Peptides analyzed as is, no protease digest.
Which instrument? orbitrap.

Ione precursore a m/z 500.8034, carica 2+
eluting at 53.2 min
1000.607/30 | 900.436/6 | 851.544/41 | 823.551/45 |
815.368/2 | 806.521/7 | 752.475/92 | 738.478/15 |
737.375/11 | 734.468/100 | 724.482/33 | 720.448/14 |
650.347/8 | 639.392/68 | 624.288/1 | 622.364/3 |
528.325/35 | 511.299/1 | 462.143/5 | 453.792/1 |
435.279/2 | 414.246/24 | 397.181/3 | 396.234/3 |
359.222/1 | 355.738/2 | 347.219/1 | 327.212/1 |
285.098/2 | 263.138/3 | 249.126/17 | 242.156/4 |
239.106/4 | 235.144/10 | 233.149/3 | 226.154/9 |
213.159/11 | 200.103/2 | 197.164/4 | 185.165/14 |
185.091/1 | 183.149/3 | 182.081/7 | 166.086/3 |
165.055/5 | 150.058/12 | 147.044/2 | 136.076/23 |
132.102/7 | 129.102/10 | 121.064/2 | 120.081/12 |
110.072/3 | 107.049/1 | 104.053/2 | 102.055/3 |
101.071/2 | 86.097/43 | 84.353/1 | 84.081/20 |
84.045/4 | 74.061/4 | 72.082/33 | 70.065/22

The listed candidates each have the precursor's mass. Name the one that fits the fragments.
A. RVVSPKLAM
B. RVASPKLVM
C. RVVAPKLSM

Chosen: B (RVASPKLVM). Matched b and y ion counts: 2 for A, 8 for B and 2 for C.

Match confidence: confident
Identified fragments: 70.07 (immonium P), 72.08 (immonium V), 84.08 (immonium K-NH3), 86.10 (immonium L/I), 104.05 (immonium M), 150.06 (y_1), 185.09 (SP internal), 185.17 (LV-CO internal), 213.16 (LV internal), 226.15 (PK internal), 249.13 (y_2), 327.21 (b_3), 396.23 (b_4-H2O), 414.25 (b_4), 511.30 (b_5), 622.36 (b_6-NH3), 639.39 (b_6), 724.48 (a_7), 734.47 (b_7-H2O), 752.48 (b_7), 823.55 (a_8), 851.54 (b_8)